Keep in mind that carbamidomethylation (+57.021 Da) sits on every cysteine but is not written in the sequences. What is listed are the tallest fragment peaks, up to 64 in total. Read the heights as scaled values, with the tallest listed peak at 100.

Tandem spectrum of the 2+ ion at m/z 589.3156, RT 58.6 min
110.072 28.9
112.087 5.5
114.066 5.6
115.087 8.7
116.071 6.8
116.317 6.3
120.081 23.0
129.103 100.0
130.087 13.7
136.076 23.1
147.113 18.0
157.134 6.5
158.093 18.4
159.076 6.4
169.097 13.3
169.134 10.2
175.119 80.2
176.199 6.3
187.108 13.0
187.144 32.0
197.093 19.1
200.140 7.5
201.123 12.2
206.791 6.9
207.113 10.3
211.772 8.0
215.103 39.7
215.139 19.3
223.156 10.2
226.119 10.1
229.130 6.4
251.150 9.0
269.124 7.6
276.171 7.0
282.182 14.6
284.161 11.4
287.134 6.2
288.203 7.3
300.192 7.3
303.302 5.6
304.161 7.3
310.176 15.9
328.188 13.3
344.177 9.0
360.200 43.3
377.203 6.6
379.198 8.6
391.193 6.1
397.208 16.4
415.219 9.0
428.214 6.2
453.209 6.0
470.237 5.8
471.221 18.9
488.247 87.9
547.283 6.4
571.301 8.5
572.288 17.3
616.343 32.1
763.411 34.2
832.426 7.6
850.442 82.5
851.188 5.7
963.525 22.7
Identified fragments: 175.119 y1 +R, 304.161 y2 +E, 391.193 y3 +S, 488.247 y4 +P, 616.343 y5 +K, 763.411 y6 +F, 850.442 y7 +S, 963.525 y8 +L, 215.103 b2 +[+42.0106]-AT, 328.188 b3 +L, 415.219 b4 +S, 158.093 y1-NH3, 287.134 y2-NH3, 470.237 y4-H2O, 471.221 y4-NH3, 832.426 y7-H2O, 197.093 b2-H2O, 310.176 b3-H2O, 397.208 b4-H2O, 187.108 a2, 300.192 a3, 187.144 internal TL-CO, 201.123 internal LS, 215.139 internal TL, 276.171 internal FK, 112.087 immonium R-NH3, 120.081 immonium F
Likeliest peptide: [+42.0106]-ATLSFKPSER
Confidence in the match: 99%
Elemental formula: C52H84N14O17
Calculated mass: 1176.6139 Da
Intensity explained: 57%
Bond coverage: 8 of 9
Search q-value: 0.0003
Source protein: Tektin-2 (Tekt2, Q922G7)
Protein positions: 2-11
Species: Mus musculus
Order not shown by the fragments: A1-T2

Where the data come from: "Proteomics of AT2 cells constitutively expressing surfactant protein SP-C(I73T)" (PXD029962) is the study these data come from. Sample source (organism): Mus musculus. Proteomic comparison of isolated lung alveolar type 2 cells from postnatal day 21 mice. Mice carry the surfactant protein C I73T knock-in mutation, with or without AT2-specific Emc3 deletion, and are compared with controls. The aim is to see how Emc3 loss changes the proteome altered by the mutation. Conditions of this sample: strain: C57BL/6J; material: isolated lung alveolar type 2 cells; genotype: Sftpc I73T knock-in (I73T/CreERT). Protease: trypsin. Recorded with HCD fragmentation (instrument: Q Exactive HF).